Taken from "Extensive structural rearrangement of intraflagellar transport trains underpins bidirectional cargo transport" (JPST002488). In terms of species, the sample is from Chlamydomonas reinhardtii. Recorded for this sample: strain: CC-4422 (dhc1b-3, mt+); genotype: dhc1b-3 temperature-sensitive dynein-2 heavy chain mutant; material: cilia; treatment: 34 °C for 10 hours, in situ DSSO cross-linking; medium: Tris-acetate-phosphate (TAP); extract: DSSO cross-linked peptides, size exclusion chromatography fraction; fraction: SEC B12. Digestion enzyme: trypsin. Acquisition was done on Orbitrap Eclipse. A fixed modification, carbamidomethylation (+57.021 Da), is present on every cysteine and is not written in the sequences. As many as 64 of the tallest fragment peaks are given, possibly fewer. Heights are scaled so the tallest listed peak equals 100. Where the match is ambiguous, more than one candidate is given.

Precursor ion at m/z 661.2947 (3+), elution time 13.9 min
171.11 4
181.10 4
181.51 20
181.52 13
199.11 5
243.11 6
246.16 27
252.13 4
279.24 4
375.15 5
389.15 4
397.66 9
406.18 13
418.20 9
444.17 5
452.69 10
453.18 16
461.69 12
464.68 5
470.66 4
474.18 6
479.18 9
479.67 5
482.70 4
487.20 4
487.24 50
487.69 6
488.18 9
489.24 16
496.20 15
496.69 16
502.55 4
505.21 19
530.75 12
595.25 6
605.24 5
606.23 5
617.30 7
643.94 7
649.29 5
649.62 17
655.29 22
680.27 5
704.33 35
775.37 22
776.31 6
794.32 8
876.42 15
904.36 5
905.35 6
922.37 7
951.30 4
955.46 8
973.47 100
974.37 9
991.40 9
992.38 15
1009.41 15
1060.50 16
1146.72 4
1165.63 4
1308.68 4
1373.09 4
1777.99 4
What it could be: {"QHGNADGNQSPTASQAGDAR": "very high"}
Chemical formula: C76H120N30O33
Theoretical neutral mass: 1980.8634 Da
Precursor mass error: -0.6 ppm
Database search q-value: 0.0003
From protein: Uncharacterized protein (CHLRE_01g025400v5, A0A2K3E6E5)
Position in protein: 1556-1575
Protein's organism: Chlamydomonas reinhardtii
Residues the ladder does not order: Q1-G7, A19-R20
Labelled peaks: {"int. PT-CO": 171.11, "y3^2+": 181.10, "int. PT": 199.11, "int. NQ": 243.11, "y2": 246.16, "b8-NH3^2+": 389.15, "b8^2+": 397.66, "y4": 418.20, "b9-H2O^2+": 452.69, "b9-NH3^2+": 453.18, "b9^2+": 461.69, "y10^2+": 487.24, "y5": 489.24, "b10-H2O^2+": 496.20, "b10-NH3^2+": 496.69, "b10^2+": 505.21, "y11^2+": 530.75, "b12-H2O^2+": 595.25, "b6-H2O": 605.24, "b6-NH3": 606.23, "y6": 617.30, "precursor-H2O^3+": 655.29, "b7": 680.27, "y7": 704.33, "y8": 775.37, "b8-H2O": 776.31, "b8": 794.32, "y9": 876.42, "b9-H2O": 904.36, "b9-NH3": 905.35, "b9": 922.37, "y10-H2O": 955.46, "y10": 973.47, "b10-H2O": 991.40, "b10-NH3": 992.38, "b10": 1009.41, "y11": 1060.50}